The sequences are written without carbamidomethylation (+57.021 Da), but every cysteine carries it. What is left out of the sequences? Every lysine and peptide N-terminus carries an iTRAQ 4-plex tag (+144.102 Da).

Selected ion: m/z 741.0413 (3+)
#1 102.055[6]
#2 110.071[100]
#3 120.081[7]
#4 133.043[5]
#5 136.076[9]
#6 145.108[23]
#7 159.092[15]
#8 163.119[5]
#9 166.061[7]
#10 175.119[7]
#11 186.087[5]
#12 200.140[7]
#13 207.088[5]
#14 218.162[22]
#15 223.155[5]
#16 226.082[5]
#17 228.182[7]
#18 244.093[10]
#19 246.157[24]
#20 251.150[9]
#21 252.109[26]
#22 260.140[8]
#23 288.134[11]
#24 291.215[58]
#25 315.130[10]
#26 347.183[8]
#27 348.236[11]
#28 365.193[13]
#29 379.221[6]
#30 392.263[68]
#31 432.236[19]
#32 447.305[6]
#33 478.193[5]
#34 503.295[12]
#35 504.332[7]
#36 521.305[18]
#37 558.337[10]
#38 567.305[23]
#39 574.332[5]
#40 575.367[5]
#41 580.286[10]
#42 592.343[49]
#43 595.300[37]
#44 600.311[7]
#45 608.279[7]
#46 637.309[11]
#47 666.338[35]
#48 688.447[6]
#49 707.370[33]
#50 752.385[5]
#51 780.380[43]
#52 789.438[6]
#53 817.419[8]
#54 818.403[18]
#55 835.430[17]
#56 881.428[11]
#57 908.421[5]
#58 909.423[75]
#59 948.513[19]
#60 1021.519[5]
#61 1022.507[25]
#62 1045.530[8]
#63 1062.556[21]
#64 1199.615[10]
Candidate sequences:
  TWYANEIHNLQDAETK, 0.99
Theoretical neutral mass: 2220.1055 Da; Precursor error: -1.5 ppm; Share of listed intensity explained: 86%; Bond coverage: 15 of 15; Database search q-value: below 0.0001; Precursor neutral mass: 2220.102 Da; Order not fixed by the main ion series: none
Explained peaks: 110.071 imm. H | 909.423 b6+ | 392.263 y2+ | 291.215 y1+ | 592.343 y4+ | 780.380 b5+ | 595.300 b3+ | 666.338 b4+ | 707.370 y5+ | 252.109 internal-HN | 1022.507 b7+ | 246.157 b1+ | 567.305 a3+ | 145.108 cleaved tag | 218.162 a1+ | 1062.556 y8+ | 432.236 b2+ | 948.513 y7+ | 818.403 y6-NH3+ | 521.305 y3+ | 835.430 y6+ | 159.092 imm. W | 365.193 internal-IHN | 503.295 y3-H2O+ | 881.428 a6+ | 637.309 b9++ | 244.093 internal-NE | 580.286 b8++ | 315.130 internal-ANE | 1199.615 y9+ | 251.150 internal-IH | 136.076 imm. Y | 817.419 y6-H2O+ | 1045.530 y8-NH3+ | 600.311 y9++ | 102.055 imm. E | 478.193 internal-YANE | 226.082 internal-NE-H2O | 186.087 internal-AN | 752.385 a5+ | 574.332 y4-H2O+ | 223.155 internal-IH-CO

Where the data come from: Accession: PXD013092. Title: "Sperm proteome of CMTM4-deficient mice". Material from Mus musculus was analysed. enzyme=trypsin. Run on Q Exactive.